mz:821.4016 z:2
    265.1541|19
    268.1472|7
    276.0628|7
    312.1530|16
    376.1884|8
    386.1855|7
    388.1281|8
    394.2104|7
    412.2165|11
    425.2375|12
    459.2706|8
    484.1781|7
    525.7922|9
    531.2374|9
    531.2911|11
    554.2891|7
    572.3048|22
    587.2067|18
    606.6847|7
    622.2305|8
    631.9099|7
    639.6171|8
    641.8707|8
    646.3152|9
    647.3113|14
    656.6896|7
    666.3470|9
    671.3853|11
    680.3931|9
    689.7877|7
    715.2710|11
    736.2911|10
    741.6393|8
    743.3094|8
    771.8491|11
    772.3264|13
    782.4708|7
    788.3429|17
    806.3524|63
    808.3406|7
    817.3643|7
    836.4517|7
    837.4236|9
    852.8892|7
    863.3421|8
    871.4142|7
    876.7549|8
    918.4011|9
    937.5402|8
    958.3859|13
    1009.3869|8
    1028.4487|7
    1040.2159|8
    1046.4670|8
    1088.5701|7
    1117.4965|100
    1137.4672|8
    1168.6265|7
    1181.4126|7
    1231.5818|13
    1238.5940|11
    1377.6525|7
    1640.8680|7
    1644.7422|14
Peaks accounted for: 265.1541 y2+, 312.1530 int. PVD, 376.1884 int. DLF, 394.2104 y3-H2O+, 412.2165 y3+, 425.2375 int. PVDL, 531.2911 b5+, 572.3048 int. PVDLF, 646.3152 b6+, 788.3429 b7-H2O+, 806.3524 b7+, 836.4517 y7+, 1117.4965 b10+, 1377.6525 b12+
Candidate: AIAFQDC(+57.02)PVDLFFV
Estimated probability: 90%
Calculated mass: 1640.7909 Da
Matched intensity: 41%
Backbone bonds with an ion: 6 of 13
Observed mass: 1640.789 Da
Termini: one end was not made by the enzyme
Residues whose order the peaks leave open: A1-Q5, P8-D10, F13-V14

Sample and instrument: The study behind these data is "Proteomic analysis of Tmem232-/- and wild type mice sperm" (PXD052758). Taxonomy: Mus musculus. Proteins were cut into peptides with trypsin. For these measurements the instrument was timsTOF Pro. Peaks come from MaxQuant's processed lists, in which most multiply charged fragments are given as 1+.